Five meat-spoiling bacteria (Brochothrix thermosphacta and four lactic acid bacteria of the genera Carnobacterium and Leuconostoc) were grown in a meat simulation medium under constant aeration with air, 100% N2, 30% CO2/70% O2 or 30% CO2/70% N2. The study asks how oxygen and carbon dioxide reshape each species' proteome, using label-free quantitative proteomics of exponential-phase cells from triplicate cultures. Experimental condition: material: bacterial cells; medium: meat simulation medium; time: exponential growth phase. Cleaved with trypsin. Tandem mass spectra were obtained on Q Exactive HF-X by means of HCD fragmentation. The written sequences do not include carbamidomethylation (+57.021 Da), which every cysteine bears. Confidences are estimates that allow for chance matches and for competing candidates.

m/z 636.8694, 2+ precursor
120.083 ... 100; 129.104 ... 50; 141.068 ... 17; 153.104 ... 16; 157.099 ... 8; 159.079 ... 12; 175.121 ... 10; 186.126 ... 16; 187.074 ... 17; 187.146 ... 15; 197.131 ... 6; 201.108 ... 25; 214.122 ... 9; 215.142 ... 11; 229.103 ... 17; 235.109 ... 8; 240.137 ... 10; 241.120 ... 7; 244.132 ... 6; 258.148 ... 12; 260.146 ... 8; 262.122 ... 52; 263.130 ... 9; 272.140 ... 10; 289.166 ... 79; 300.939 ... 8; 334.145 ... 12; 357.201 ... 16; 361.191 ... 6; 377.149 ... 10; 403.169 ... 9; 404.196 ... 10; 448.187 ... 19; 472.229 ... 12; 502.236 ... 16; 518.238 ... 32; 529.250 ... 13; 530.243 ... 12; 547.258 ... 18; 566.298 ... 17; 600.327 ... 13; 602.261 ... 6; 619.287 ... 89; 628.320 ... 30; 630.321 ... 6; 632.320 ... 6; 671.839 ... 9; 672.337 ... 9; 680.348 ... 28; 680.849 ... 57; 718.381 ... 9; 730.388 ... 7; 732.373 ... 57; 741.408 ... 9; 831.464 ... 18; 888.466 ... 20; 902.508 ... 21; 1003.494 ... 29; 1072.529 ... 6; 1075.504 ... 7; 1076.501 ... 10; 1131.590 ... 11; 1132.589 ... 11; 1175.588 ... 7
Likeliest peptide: GVTLALNQTVEK (confidence 90%)
Calculated monoisotopic mass: 1271.7085 Da
Mass error: +12.4 ppm
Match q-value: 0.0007
Residues the ladder does not order: G1-V2, N7-K12
Peak identities:
a2	129.104
b2	157.099
b3-H2O	240.137
b3	258.148
y6	718.381
y7	831.464
y8	902.508
Probable co-eluting peptide: ADFNVPMKDGVITNDNR/3 at m/z 635.99, with y1 175.121, b2 187.074, y2 289.166, b3 334.145, y3 404.196, b4 448.187, y4 518.238, b5 547.258, y5 619.287, y6 732.373, y8 888.466, y9 1003.494, b10 1075.504, y10 1131.590